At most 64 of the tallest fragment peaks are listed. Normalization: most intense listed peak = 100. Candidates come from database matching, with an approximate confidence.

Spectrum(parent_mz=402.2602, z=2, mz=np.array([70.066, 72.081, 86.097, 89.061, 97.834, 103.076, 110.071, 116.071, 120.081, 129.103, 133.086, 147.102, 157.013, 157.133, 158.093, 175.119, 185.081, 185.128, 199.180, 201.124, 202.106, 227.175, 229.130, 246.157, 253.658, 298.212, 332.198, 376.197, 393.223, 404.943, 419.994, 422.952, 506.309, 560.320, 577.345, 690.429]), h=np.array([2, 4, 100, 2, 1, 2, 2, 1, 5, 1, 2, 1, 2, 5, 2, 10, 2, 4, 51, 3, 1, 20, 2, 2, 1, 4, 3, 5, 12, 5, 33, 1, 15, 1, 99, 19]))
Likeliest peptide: LLALFAR
Certainty: 99%
Other candidates: none in contention
Formula: C39H66N10O8 | Mass error: -0.8 ppm | Share of listed intensity explained: 85% | Backbone bonds with an ion: 6 of 6 | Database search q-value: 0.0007
What each peak is: {"immonium L/I": 86.10, "immonium F": 120.08, "int LA-CO": 157.13, "y1-NH3": 158.09, "y1": 175.12, "int LA": 185.13, "a2": 199.18, "b2": 227.18, "y2-NH3": 229.13, "y2": 246.16, "y4++": 253.66, "b3": 298.21, "int ALF": 332.20, "y3-NH3": 376.20, "y3": 393.22, "y4": 506.31, "y5-NH3": 560.32, "y5": 577.35, "y6": 690.43}

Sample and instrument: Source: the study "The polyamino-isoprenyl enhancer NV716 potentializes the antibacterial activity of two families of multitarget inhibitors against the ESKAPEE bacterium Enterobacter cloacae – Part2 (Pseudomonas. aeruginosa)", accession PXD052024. Sampled organism(s): Pseudomonas aeruginosa BWHPSA046. Conditions of this sample: strain: PAO1; material: total cell lysate; extract: streptavidin enrichment of desthiobiotin-clicked proteins. Proteolysis: trypsin. Spectra from Q Exactive Plus. The software merged each recognised isotope cluster into one peak at charge 1.